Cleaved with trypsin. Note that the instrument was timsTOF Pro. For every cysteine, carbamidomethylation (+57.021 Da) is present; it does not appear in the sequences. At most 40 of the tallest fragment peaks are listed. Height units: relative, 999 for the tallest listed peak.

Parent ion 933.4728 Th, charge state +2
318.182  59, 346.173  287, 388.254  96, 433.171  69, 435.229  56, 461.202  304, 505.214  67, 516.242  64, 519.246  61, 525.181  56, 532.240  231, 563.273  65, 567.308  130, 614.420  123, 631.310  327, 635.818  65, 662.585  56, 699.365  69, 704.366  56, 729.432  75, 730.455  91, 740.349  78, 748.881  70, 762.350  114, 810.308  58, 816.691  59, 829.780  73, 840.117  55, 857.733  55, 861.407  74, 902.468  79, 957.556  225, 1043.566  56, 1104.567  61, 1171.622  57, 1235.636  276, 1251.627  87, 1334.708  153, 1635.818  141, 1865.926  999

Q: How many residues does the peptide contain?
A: A total of 16 residues.

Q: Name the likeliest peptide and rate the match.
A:
- M[+15.9949]VVDAVMM[+15.9949]LDDLLQLK (95%)

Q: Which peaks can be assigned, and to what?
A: precursor 1865.926; b6 631.310; b4 461.202; y10 1235.636; b5 532.240; y8 957.556; y11 1334.708; b6-CH4SO 567.308; y5 614.420; b7 762.350; y3 388.254; a3 318.182

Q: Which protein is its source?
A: T-complex protein 1 subunit eta (CCT7, Q2NKZ1), residues 178 to 193.

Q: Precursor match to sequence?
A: The m/z should be 933.4747 in theory, so the error is -2.0 ppm.

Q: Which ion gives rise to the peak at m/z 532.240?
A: Ion b5 is the peak at m/z 532.240: the first 5 residues (MVVDA), charge 1+.

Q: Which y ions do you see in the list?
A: y3, y5, y8, y10 and y11.